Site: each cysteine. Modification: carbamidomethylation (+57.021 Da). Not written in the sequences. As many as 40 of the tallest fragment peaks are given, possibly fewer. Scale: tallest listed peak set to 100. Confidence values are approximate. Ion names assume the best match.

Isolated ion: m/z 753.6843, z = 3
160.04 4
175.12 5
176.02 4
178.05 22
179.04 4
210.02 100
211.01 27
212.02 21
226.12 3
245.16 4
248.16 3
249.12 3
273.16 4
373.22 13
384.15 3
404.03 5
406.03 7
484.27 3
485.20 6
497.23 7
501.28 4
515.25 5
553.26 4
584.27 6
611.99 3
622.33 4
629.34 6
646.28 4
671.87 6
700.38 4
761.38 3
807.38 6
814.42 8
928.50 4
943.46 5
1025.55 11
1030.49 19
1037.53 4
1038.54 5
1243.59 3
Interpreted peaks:
y1 +R	175.12
y3 +PT	373.22
y4 +Q	501.28
y5 +Q	629.34
y6 +A	700.38
y7 +N	814.42
y8 +E	943.46
y9 +S	1030.49
y11 +NV	1243.59
y15^2+	807.38
b5	515.25
b6 +M	646.28
b4-18	384.15
b5-18	497.23
internal-PGSEN	485.20
internal-PGSENV	584.27
Potential peptides:
* ESANLMPGSENVSENAQQPTR, very high, 99%
Mods: none
Mass error: +3.4 ppm
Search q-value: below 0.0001
Neutral mass: 2258.031 Da

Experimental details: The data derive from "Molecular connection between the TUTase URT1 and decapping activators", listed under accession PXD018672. This one is from Arabidopsis thaliana. Digestion enzyme: trypsin.